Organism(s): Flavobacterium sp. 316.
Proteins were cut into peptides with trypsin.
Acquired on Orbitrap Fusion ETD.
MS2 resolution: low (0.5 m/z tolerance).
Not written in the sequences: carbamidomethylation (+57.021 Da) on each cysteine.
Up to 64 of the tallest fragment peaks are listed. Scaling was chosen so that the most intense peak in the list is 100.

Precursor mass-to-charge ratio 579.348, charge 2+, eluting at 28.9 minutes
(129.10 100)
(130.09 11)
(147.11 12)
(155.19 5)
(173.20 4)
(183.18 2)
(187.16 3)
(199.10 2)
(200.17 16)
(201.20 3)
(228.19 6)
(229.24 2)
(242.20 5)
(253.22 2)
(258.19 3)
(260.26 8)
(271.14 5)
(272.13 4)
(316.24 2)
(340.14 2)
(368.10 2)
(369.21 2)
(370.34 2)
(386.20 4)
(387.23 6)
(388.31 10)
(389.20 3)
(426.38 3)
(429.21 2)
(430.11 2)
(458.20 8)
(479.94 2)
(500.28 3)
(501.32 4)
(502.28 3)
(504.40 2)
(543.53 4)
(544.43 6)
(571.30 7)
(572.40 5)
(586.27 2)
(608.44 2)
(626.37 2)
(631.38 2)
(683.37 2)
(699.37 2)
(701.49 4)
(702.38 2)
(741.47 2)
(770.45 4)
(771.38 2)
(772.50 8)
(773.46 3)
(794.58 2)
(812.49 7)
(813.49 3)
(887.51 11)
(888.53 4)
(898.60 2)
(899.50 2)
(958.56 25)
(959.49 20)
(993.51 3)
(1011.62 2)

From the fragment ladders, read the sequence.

Neutral precursor mass: 1156.681 Da, from m/z 579.348 at charge 2+.

y fragments, read from the C-terminus, starting with one water and one proton (19.018):
y1 147.11: +128.09 = K/Q
y2 260.26: +113.15 = L/I
y3 388.31: +128.05 = K/Q
y4 501.32: +113.01 = L/I
y6 701.49: +200.17 = a gap that fits A + E, or L/I + S, or T + V (order open)
y7 772.50: +71.01 = A
y8 887.51: +115.01 = D
y9 958.56: +71.05 = A
Step from the final y ion to the whole peptide (MH+): 199.13 = a gap that fits A + K/Q (order open)

Reading from the N-terminal end, the b series starts at a proton (1.007):
b2 200.17: +199.16 = a gap that fits A + K/Q (order open)
b3 271.14: +70.97 = A
b4 386.20: +115.06 = D
b6 586.27: +200.07 = a gap that fits A + E, or L/I + S, or T + V (order open)
b8 770.45: +184.18 = a gap that fits A + L/I, or P + S (order open)
b9 898.60: +128.15 = K/Q
b10 1011.62: +113.02 = L/I
From the last b ion to the whole peptide (MH+, less water): 128.06 = K/Q

b 586.27 plus y 701.49 differs from the neutral mass plus two protons by 129.06 = E
b 586.27 plus y 501.32 differs from the neutral mass plus two protons by 71.11 = A

Putting the steps together: [199.16 Da]ADAEAL(K/Q)L(K/Q). This is not a full sequence. Any L could be I.

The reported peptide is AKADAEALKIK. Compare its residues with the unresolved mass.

199.16 Da is AK, whose residues add up to 199.132.
Whole peptide: calculated 1156.682 Da, measured 1156.681.

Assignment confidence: near certain, 99%
Peak assignments:
- 147.11: y1
- 260.26: y2
- 388.31: y3
- 501.32: y4
- 701.49: y6
- 772.50: y7
- 887.51: y8
- 958.56: y9
- 200.17: b2
- 271.14: b3
- 386.20: b4
- 586.27: b6
- 770.45: b8
- 898.60: b9
- 1011.62: b10
- 129.10: y1-H2O
- 242.20: y2-H2O
- 183.18: b2-NH3
- 253.22: b3-H2O
- 993.51: b10-H2O
- 429.21: a5
- 389.20: y3 M+1
- 702.38: y6 M+1
- 771.38: b8 M+1
- 773.46: y7 M+1
- 888.53: y8 M+1